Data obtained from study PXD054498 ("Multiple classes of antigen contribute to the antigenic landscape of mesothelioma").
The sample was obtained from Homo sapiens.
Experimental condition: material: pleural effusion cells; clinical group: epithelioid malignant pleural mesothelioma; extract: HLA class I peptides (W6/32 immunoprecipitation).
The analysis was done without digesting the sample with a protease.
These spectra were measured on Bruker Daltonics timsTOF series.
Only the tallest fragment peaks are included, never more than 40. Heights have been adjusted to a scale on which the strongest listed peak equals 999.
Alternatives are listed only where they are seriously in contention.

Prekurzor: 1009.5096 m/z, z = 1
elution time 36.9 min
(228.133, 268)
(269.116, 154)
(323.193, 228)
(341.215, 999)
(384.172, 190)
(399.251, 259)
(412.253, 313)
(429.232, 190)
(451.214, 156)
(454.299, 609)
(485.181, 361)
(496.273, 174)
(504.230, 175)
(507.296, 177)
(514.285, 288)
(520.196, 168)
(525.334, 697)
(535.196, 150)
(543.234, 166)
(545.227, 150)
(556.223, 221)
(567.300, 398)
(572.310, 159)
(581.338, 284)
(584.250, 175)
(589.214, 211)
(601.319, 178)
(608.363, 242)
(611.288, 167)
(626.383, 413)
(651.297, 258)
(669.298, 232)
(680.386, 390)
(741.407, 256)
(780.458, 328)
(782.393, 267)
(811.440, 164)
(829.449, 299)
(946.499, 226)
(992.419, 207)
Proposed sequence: NILLATDSY
Confidence: 0.99
Organism: Homo sapiens
Observed mass: 1008.502 Da
Order taken from the database: N1-I2, S8-Y9
Assigned peaks:
* 228.133 = b2
* 269.116 = y2
* 341.215 = b3
* 399.251 = int. LLAT
* 454.299 = b4
* 485.181 = y4
* 525.334 = b5
* 556.223 = y5
* 608.363 = b6-H2O
* 626.383 = b6
* 651.297 = y6-H2O
* 669.298 = y6
* 741.407 = b7
* 782.393 = y7